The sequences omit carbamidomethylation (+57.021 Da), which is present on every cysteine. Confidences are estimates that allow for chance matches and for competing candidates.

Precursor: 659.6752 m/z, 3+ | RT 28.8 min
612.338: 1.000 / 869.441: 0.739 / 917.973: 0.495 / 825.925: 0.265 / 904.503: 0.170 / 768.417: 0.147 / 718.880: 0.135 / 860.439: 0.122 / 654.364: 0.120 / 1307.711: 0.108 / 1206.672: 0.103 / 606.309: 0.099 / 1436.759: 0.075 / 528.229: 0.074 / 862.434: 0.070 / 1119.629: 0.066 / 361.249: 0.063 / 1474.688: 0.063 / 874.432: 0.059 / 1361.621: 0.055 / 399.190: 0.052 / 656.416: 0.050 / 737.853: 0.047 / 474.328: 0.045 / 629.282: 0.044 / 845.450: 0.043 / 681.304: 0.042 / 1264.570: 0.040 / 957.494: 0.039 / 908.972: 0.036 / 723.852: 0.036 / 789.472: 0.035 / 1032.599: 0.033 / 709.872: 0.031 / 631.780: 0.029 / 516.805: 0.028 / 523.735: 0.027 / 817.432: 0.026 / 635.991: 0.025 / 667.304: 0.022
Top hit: AAPSDVETSSKDESVLITK
Est. probability: 0.99
Modifications: none
Molecular formula: C83H141N21O34
Precursor mass error: +4.4 ppm
Cleavages seen: 13 of 18
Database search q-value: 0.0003
Precursor neutral mass: 1976.004 Da
Stretches of unproven order: E13-V15, I17-K19
Assigned peaks: 361.25 [y3], 399.19 [int. PSDV], 474.33 [y4], 516.81 [y9 2+], 528.23 [int. PSDVE], 629.28 [int. PSDVET], 654.36 [y12 2+], 709.87 [y13-H2O 2+], 718.88 [y13 2+], 768.42 [y14 2+], 789.47 [y7], 825.93 [y15 2+], 860.44 [y16-H2O 2+], 869.44 [y16 2+], 904.50 [y8], 908.97 [y17-H2O 2+], 917.97 [y17 2+], 1032.60 [y9], 1119.63 [y10], 1206.67 [y11], 1307.71 [y12], 1436.76 [y13]

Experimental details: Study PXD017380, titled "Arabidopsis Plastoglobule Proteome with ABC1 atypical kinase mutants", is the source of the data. Species sampled: Arabidopsis thaliana. Experimental condition: strain: Col-0; time: 2.5 weeks growth; medium: soil, 16 hour photoperiod. Proteins were proteolysed with trypsin. Which instrument? Q Exactive.